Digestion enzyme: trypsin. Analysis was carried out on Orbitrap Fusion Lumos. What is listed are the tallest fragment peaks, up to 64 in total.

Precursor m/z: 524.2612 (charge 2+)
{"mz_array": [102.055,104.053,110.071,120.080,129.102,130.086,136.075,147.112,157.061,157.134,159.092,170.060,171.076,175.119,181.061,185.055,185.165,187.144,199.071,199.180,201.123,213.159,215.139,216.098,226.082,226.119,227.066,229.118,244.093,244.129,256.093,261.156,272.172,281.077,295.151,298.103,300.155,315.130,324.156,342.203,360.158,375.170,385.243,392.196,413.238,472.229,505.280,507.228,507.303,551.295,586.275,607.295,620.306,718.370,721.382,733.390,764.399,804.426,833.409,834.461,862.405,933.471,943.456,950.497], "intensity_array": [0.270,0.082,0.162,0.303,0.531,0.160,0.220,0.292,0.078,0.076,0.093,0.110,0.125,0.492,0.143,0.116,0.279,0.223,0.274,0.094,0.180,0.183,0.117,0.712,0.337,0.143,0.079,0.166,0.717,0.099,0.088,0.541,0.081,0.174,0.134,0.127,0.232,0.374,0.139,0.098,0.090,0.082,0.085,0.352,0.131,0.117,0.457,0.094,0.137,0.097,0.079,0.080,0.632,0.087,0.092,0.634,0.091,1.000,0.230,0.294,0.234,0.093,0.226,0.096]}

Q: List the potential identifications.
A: NEALDLMNK 99%

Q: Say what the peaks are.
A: y1 +K = 147.112; y2 +N = 261.156; y3 +M = 392.196; y4 +L = 505.280; y5 +D = 620.306; y6 +L = 733.390; y7 +A = 804.426; y8 +E = 933.471; b2 +NE = 244.093; b3 +A = 315.130; y1-H2O = 129.102; y1-NH3 = 130.086; y2-NH3 = 244.129; y3-NH3 = 375.170; b2-H2O = 226.082; b2-NH3 = 227.066; b3-NH3 = 298.103; a2 = 216.098; int LD-CO = 201.123; int LD = 229.118; int ALD = 300.155; int LDL = 342.203; int DLM = 360.158; int ALDL = 413.238; E immonium = 102.055; M immonium = 104.053